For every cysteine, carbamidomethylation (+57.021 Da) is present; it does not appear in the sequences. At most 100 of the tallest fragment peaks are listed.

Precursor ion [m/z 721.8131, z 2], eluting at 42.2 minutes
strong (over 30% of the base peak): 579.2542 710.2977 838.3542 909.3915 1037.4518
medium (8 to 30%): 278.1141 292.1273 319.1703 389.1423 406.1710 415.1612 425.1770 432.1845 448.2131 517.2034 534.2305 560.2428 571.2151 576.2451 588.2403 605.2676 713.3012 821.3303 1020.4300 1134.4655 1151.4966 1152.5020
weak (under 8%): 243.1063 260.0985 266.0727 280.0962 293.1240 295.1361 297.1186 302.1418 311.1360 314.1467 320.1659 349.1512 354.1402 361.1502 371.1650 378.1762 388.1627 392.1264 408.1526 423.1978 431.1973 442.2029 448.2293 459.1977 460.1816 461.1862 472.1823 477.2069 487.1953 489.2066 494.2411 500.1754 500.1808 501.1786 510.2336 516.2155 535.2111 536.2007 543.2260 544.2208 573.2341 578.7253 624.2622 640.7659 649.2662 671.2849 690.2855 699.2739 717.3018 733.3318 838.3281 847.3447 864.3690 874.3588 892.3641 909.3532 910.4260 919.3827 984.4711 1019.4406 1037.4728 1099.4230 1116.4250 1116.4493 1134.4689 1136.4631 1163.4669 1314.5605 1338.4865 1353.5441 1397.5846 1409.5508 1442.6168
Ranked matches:
#1 GAYNQAQMMESGR: 99%
Elemental formula: C57H91N19O21S2 | Matched intensity: 72% | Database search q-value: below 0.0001 | Species: Schizosaccharomyces pombe | Neutral mass: 1441.612 Da
Marked peaks: y8 = 909.3915; y6 = 710.2977; y7 = 838.3542; y5 = 579.2542; y9 = 1037.4518; y4 = 448.2131; y3 = 319.1703; b6-NH3 = 588.2403; b4 = 406.1710; b5-NH3 = 517.2034; y7-NH3 = 821.3303; y9-NH3 = 1020.4300; precursor-NH3++ = 713.3012; y10-NH3 = 1134.4655; b5 = 534.2305; b3 = 292.1273; b4-NH3 = 389.1423; y10 iso1 = 1152.5020; YN internal = 278.1141; y10++ = 576.2451; y10 = 1151.4966; b6 = 605.2676; y11 = 1314.5605; AYN internal = 349.1512; precursor = 1442.6168; b7 = 733.3318; AYNQ internal = 477.2069; NQ internal = 243.1063; y11-NH3++ = 649.2662; a4 = 378.1762; NQAQ internal = 442.2029; y8-NH3 = 892.3641; NQA internal = 314.1467; b5-H2O = 516.2155; b4-H2O = 388.1627; y9-H2O = 1019.4406; b8 = 864.3690; y3-NH3 = 302.1418; b8-NH3 = 847.3447

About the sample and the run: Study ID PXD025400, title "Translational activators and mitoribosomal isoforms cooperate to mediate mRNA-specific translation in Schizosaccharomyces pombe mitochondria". Source species: Schizosaccharomyces pombe 927. Conditions of this sample: material: mitochondria; extract: anti-cMyc immunoprecipitate. Digest: trypsin. Data were collected on timsTOF Pro.